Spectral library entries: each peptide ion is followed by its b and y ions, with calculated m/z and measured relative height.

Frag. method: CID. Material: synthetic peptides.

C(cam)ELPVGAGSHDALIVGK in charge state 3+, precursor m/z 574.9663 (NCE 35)
204.134 2 y2
290.081 30 b2
303.203 3 y3
403.165 35 b3
416.287 2 y4
426.751 2 y8++
470.267 2 y9++
498.777 4 y10++
500.217 2 b4
504.732 2 b10++
529.371 2 y5
534.296 3 y11++
562.807 18 y12++
597.764 1 b12++
599.286 2 b5
600.408 3 y6
612.341 6 y13++
654.306 2 b13++
656.307 2 b6
660.867 92 y14++
710.848 3 b14++
715.435 3 y7
717.409 100 y15++
727.344 2 b7
760.382 1 b15++
781.930 6 y16++
788.893 1 b16++
852.494 2 y8
996.547 2 y10
1124.606 1 y12

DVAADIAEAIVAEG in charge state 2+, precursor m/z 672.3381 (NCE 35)
205.082 4 y2
276.119 12 y3
286.140 4 b3
357.177 4 b4
375.187 33 y4
472.204 14 b5
488.271 19 y5
559.309 48 y6
585.288 71 b6
656.325 25 b7
688.351 18 y7
759.388 60 y8
785.368 53 b8
856.405 31 b9
872.472 16 y9
969.489 100 b10
987.499 5 y10
1058.536 4 y11
1068.557 43 b11
1139.594 23 b12

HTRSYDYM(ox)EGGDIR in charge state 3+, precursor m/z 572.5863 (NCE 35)
175.119 3 y1
288.203 67 y2
380.672 8 b6++
397.179 2 y7++
460.251 2 y4
462.204 4 b7++
478.711 2 y8++
517.273 7 y5
536.224 10 y9++
600.243 7 b9++
628.754 2 b10++
645.310 1 b5
646.315 9 y6
657.264 3 b11++
714.778 100 b12++
739.322 3 y12++
760.337 4 b6
771.320 1 b13++
789.846 7 y13++
793.351 1 y7
923.401 2 b7
956.414 4 y8

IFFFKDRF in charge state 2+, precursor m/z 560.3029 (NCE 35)
166.086 1 y1
261.160 26 b2
322.187 16 y2
356.692 7 y5++
399.713 4 b6++
408.228 19 b3
430.227 100 y6++
437.214 21 y3
477.763 30 b7++
503.761 61 y7++
565.309 15 y4
712.378 41 y5
798.419 6 b6
859.446 58 y6
954.520 4 b7
1006.515 2 y7

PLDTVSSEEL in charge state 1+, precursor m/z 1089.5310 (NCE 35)
326.171 24 b3
427.219 13 b4
526.287 33 b5
564.251 4 y5
613.319 25 b6
663.320 5 y6
700.351 10 b7
764.367 5 y7
829.394 39 b8
879.394 5 y8
958.436 100 b9

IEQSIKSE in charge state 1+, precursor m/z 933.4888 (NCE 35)
363.187 24 y3
371.193 10 b3
458.225 14 b4
476.271 11 y4
563.304 13 y5
571.309 35 b5
691.362 17 y6
699.404 8 b6
786.436 100 b7
820.405 4 y7

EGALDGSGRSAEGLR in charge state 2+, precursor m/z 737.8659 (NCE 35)
345.224 10 y3
423.233 1 y8++
474.267 2 y4
486.219 8 b5
495.260 100 y10++
545.304 2 y5
552.773 2 y11++
594.268 3 b13++
609.315 2 y12++
630.273 3 b7
632.336 7 y6
644.834 2 y13++
650.810 2 b14++
673.345 46 y14++
687.294 1 b8
843.396 2 b9
845.459 2 y8
930.428 1 b10
989.512 1 y10
1001.465 2 b11
1130.507 12 b12
1187.529 1 b13
1300.613 6 b14

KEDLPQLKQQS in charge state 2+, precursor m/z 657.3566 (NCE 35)
234.108 4 y2
258.145 17 b2
292.158 3 b5++
302.177 3 y5++
356.187 9 b6++
362.167 4 y3
366.206 1 y6++
373.172 27 b3
414.732 4 y7++
471.274 14 y8++
476.777 7 b8++
486.256 37 b4
490.262 26 y4
528.788 10 y9++
540.806 44 b9++
583.309 30 b5
593.309 24 y10++
603.346 34 y5
604.835 57 b10++
711.367 27 b6
731.405 11 y6
824.451 34 b7
828.457 100 y7
941.541 49 y8
952.546 43 b8
1056.568 14 y9
1080.605 14 b9
1185.611 19 y10

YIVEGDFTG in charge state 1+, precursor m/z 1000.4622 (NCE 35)
324.155 2 y3
376.223 7 b3
439.182 2 y4
496.204 7 y5
505.266 15 b4
562.287 7 b5
625.246 44 y6
677.314 48 b6
724.315 46 y7
824.383 93 b7
837.399 1 y8
925.430 100 b8

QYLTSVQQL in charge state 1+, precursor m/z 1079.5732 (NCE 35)
388.219 47 y3
405.213 9 b3
487.287 12 y4
506.261 14 b4
574.320 26 y5
593.293 9 b5
675.367 70 y6
692.361 59 b6
788.451 55 y7
820.420 58 b7
948.479 100 b8
951.515 5 y8

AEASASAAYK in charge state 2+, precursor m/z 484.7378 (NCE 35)
201.087 52 b2
270.145 2 y5++
272.124 17 b3
359.156 8 b4
381.213 14 y3
384.698 7 y8++
430.193 18 b5
449.219 15 y9++
452.250 15 y4
517.225 10 b6
539.282 29 y5
588.262 7 b7
610.320 16 y6
697.352 31 y7
768.389 100 y8
897.431 1 y9

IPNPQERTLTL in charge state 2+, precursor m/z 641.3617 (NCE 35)
211.144 3 b2
233.150 6 y2
325.187 6 b3
422.240 1 b4
468.749 8 b8++
479.272 20 y8++
525.291 11 b9++
536.293 12 y9++
550.298 1 b5
575.814 17 b10++
584.820 100 y10++
603.382 7 y5
679.341 2 b6
732.425 5 y6
835.442 2 b7
860.484 3 y7
936.490 3 b8
957.536 53 y8
1049.574 9 b9
1071.579 17 y9
1168.632 3 y10